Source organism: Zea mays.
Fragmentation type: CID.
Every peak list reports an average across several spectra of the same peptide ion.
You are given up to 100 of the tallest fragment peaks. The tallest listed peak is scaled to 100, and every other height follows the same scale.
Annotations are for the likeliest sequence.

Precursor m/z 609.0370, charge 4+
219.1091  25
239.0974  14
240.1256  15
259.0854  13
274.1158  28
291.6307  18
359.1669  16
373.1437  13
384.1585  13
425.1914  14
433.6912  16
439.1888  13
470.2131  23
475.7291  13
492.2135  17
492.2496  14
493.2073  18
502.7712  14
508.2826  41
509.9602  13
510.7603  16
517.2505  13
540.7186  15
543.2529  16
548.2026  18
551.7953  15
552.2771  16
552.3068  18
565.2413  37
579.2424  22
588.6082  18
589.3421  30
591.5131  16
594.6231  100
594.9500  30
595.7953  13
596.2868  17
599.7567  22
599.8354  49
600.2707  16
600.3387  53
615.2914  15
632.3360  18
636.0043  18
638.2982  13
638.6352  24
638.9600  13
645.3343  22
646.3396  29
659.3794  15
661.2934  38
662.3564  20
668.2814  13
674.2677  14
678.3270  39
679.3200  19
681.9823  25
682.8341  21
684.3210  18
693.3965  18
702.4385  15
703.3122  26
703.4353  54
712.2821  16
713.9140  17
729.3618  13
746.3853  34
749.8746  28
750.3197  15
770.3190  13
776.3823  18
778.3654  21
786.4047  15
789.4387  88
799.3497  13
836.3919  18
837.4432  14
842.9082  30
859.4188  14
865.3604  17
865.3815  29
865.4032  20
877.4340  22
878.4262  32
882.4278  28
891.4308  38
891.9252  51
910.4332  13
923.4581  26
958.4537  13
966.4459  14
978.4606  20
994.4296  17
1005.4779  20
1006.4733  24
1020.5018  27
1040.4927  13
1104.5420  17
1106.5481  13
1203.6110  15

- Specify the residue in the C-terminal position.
  Arginine, i.e. R.

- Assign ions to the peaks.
  508.2826,y4
645.3343,y5 +H
746.3853,y6 +T
877.4340,y7 +M
1005.4779,y9 +GA
1104.5420,y10 +V
1203.6110,y11 +V
749.8746,y14++ +HAS
842.9082,y16++ +DA
891.4308,y17++ +P
594.6231,y17+++
638.2982,y18+++ +M
681.9823,y19+++ +M
729.3618,y6-NH3
859.4188,y7-H2O
776.3823,y15-H2O++
882.4278,y17-H2O++
373.1437,b4-NH3
770.3190,b16-NH3++
359.1669,internal VGAM
492.2135,internal PDAHA
579.2424,internal PDAHAS
594.9500,y17+++ M+1
638.6352,y18+++ M+1
638.9600,y18+++ M+2
891.9252,y17++ M+1
1006.4733,y9 M+1

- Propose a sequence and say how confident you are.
  GNFAMMPDAHASVVGAMTHSFVR
Certainty: 99%